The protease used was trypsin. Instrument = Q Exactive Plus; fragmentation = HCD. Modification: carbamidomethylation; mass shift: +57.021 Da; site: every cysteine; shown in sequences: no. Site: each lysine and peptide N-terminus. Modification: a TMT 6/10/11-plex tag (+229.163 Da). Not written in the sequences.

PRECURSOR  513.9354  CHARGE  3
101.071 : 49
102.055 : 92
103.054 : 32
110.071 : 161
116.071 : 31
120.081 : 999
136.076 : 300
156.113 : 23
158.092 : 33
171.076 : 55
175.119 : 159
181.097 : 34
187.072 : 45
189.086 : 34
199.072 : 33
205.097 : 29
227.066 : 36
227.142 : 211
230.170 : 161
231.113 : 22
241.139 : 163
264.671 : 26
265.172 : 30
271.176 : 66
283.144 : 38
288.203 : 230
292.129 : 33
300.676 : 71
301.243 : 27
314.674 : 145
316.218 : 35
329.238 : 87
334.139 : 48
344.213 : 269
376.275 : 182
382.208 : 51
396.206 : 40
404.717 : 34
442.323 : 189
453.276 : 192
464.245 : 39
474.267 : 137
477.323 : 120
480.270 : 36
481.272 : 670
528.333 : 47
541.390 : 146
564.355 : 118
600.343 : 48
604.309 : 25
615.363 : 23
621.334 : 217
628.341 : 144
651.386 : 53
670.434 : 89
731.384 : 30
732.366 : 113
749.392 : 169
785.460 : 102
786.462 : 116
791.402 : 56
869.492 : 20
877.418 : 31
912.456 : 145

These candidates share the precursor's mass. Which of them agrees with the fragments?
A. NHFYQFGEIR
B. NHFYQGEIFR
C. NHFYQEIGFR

The answer is A, NHFYQFGEIR. b and y ion matches: 13 for A, 11 for B and 11 for C.

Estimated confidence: confident, 99%
Labelled peaks: 175.12 y1, 288.20 y2, 474.27 y4, 621.33 y5, 749.39 y6, 912.46 y7, 344.21 b1, 481.27 b2, 241.14 b2++, 628.34 b3, 314.67 b3++, 791.40 b4, 396.21 b4++, 158.09 y1-NH3, 271.18 y2-NH3, 604.31 y5-NH3, 731.38 y6-H2O, 732.37 y6-NH3, 464.25 b2-NH3, 316.22 a1, 453.28 a2, 600.34 a3, 187.07 internal GE, 205.10 internal FG, 292.13 internal YQ, 334.14 internal FGE, 101.07 imm. Q, 102.06 imm. E, 110.07 imm. H, 120.08 imm. F, 136.08 imm. Y, 230.17 whole tag